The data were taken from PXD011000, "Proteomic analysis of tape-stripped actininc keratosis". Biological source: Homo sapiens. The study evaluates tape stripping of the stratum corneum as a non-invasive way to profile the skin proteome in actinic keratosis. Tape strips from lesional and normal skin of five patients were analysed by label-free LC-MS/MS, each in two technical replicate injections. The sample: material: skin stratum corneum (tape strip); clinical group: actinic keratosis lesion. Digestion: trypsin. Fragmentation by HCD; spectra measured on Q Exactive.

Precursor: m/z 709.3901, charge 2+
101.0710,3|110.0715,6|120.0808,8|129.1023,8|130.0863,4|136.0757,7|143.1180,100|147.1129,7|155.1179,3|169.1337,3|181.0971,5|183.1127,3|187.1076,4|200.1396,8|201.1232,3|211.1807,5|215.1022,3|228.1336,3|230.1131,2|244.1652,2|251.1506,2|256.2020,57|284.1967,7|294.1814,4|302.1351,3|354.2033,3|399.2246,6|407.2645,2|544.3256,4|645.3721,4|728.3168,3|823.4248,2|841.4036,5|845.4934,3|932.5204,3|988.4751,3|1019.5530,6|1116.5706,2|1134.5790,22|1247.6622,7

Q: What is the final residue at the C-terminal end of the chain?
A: It is lysine (K).

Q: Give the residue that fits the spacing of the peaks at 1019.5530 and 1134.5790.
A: The spacing of 115.0260 matches aspartate (D), whose residue mass is 115.0269.

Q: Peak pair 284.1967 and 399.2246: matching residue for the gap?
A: Gap of 115.0279 observed, consistent with residue mass 115.0269 for aspartate (D).

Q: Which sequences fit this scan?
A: [Carbamidomethyl]-LLDSSTVTHLFK
Match confidence: fairly confident

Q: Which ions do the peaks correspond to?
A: 110.0715 H immonium, 120.0808 F immonium, 129.1023 y1-H2O+, 130.0863 y1-NH3+, 143.1180 a1+, 147.1129 y1+, 183.1127 TV-H2O internal, 201.1232 TV internal, 251.1506 HL internal, 256.2020 a2+, 284.1967 b2+, 294.1814 y2+, 399.2246 b3+, 407.2645 y3+, 544.3256 y4+, 645.3721 y5+, 845.4934 y7+, 932.5204 y8+, 1019.5530 y9+, 1116.5706 y10-H2O+, 1134.5790 y10+, 1247.6622 y11+